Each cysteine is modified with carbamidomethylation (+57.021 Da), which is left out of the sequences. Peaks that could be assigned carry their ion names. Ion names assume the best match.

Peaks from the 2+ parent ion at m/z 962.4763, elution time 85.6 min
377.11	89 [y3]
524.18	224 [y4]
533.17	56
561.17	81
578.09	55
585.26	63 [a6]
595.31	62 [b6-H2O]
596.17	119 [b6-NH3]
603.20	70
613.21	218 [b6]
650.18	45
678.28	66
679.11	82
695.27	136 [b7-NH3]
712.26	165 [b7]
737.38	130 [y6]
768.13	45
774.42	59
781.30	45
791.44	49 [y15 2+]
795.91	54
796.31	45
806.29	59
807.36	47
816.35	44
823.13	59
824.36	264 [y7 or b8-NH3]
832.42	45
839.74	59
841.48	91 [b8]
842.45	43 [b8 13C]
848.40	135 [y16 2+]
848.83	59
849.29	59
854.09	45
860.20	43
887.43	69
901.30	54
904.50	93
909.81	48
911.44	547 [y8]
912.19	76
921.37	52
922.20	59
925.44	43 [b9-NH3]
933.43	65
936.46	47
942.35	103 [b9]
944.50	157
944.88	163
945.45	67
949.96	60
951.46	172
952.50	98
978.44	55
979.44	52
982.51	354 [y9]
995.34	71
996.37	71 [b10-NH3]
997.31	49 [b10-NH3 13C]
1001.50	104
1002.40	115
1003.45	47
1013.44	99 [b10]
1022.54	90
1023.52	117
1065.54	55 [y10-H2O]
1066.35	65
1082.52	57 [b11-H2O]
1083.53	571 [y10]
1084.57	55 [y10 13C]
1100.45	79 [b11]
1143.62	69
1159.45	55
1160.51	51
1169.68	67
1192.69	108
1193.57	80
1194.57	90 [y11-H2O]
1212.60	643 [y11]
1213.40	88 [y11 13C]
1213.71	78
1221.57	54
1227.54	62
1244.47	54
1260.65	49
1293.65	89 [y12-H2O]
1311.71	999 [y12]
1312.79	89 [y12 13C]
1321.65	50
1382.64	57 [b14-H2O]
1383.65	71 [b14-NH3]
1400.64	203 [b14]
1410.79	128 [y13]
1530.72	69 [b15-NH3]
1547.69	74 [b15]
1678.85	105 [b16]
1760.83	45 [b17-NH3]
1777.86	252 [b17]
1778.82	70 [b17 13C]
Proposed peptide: DLNGNVVETASSNVFMVK
Posterior probability: 0.99
Explained intensity: 63%
Bond coverage: 14 of 17
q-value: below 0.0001
Precursor neutral mass: 1922.938 Da

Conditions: This one is from Rhizobium cf. leguminosarum. The sample: material: whole cell lysate; treatment: sulfoquinovose. Proteolysis was carried out with trypsin. How were the spectra acquired? On LTQ Orbitrap Elite, using CID. Fragment tolerance: 0.5 m/z.